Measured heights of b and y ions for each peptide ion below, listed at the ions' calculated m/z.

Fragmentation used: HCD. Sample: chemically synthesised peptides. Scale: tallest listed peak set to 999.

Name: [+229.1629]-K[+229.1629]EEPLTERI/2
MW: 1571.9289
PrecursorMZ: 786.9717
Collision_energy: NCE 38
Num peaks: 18
288.2030 460 y2
417.2456 60 y3
471.7867 200 b4^2+
518.2933 90 y4
528.3287 310 b5^2+
578.8525 250 b6^2+
587.4281 400 b1
643.3738 440 b7^2+
716.4707 460 b2
721.4244 400 b8^2+
728.4301 999 y6
845.5133 639 b3
857.4727 220 y7
942.5660 80 b4
986.5153 160 y8
1055.6501 70 b5
1156.6978 50 b6
1285.7404 220 b7

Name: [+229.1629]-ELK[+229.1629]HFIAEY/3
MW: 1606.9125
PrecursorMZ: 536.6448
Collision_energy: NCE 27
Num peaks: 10
182.0812 180 y1
311.1237 45 y2
382.1609 56 y3
415.2810 112 b3^2+
483.8105 999 b4^2+
495.2449 22 y4
557.3447 987 b5^2+
613.8867 864 b6^2+
649.4053 707 b7^2+
713.9266 617 b8^2+

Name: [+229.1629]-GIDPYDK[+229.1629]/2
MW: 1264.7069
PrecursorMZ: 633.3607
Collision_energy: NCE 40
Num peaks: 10
287.1917 190 b1
376.2757 450 y1
400.2757 150 b2
491.3027 80 y2
515.3027 999 b3
612.3555 60 b4
654.3660 50 y3
751.4188 559 y4
866.4457 50 y5
890.4457 120 b6

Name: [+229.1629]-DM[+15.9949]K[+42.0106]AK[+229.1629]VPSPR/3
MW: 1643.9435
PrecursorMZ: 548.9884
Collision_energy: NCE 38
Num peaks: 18
175.1190 799 y1
272.1717 380 y2
331.6727 70 b3^2+
345.1971 999 b1
359.2037 80 y3
456.2565 909 y4
456.7950 180 y6^2+
492.2325 80 b2
492.3136 490 y7^2+
545.8202 679 b5^2+
555.3250 420 y5
577.3664 729 y8^2+
595.3544 729 b6^2+
650.8841 230 y9^2+
662.3381 60 b3
687.3968 310 b8^2+
735.9232 90 b9^2+
912.5828 50 y6

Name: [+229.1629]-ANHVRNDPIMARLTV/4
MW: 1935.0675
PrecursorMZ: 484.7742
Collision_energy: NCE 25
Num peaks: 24
110.0706 30 Imm-H
118.0863 30 y1
219.1339 10 y2
276.6582 30 b3^2+
345.7020 50 y6^2+
346.1877 999 b7^3+
378.5386 260 b8^3+
415.2502 20 b2
416.2333 50 b9^3+
450.7704 20 y8^2+
461.2644 20 b6^2+
488.3191 40 y4
518.7779 400 b7^2+
535.6262 20 b12^3+
559.3562 250 y5
567.3043 729 b8^2+
573.3209 60 b13^3+
607.0035 120 b14^3+
623.8463 340 b9^2+
643.3559 20 y11^2+
689.3666 20 b10^2+
690.3967 679 y6
803.4808 30 y7
900.5335 120 y8

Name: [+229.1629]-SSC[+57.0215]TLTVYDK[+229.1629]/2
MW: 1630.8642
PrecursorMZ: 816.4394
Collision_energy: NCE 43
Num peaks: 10
317.2022 759 b1
376.2757 879 y1
404.2343 519 b2
491.3027 170 y2
564.2649 999 b3
654.3660 190 y3
665.3126 909 b4
753.4344 60 y4
778.3967 440 b5
879.4443 250 b6